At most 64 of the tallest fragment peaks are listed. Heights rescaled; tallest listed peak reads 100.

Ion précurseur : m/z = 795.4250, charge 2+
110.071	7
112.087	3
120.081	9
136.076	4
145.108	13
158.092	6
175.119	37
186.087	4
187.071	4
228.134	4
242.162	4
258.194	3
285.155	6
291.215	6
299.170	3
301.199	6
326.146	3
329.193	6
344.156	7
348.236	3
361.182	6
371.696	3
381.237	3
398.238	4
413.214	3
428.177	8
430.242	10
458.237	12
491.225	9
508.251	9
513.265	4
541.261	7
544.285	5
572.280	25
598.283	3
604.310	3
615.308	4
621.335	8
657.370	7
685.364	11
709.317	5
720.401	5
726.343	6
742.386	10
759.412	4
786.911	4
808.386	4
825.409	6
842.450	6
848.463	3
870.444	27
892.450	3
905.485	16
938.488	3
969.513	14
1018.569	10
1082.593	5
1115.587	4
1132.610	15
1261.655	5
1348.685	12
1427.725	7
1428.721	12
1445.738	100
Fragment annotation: 175.119 -> y1, 870.444 -> b7, 572.280 -> b4, 905.485 -> y8, 1132.610 -> y10, 969.513 -> b8, 145.108 -> cleaved tag, 458.237 -> b3, 1348.685 -> y12, 685.364 -> b5, 1018.569 -> y9, 742.386 -> b6, 430.242 -> a3, 508.251 -> y4, 491.225 -> y4-NH3, 120.081 -> immonium F, 621.335 -> y5, 344.156 -> y3-NH3, 657.370 -> a5, 158.092 -> y1-NH3, 361.182 -> y3, 329.193 -> b2, 301.199 -> a2, 842.450 -> a7, 285.155 -> internal NLG, 1082.593 -> b9, 720.401 -> y6, 1261.655 -> y11, 544.285 -> a4, 186.087 -> internal GQ, 1115.587 -> y10-NH3, 242.162 -> b1, 786.911 -> parent-NH3++, 228.134 -> internal NL, 187.071 -> internal GE, 398.238 -> internal LGQV, 848.463 -> y7, 299.170 -> internal LGQ, 604.310 -> y5-NH3, 112.087 -> immonium R-NH3, 413.214 -> internal NLGQ
Peptide call: (itraq4)-PSENLGQVLFGER - confident, 99%
Modifications: an iTRAQ 4-plex tag on the N-terminus | Calculated monoisotopic mass: 1588.8331 Da | Backbone bonds with an ion: 11 of 12 | From protein: Transmembrane 9 superfamily member 2 (Tm9sf2, P58021) | Location: 91-103 | Neutral mass: 1588.835 Da | Order taken from the database: G11-E12

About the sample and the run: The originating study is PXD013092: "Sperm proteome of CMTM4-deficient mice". The sample under study is from Mus musculus. The protein sample was treated with trypsin for digestion. These spectra were measured on Q Exactive.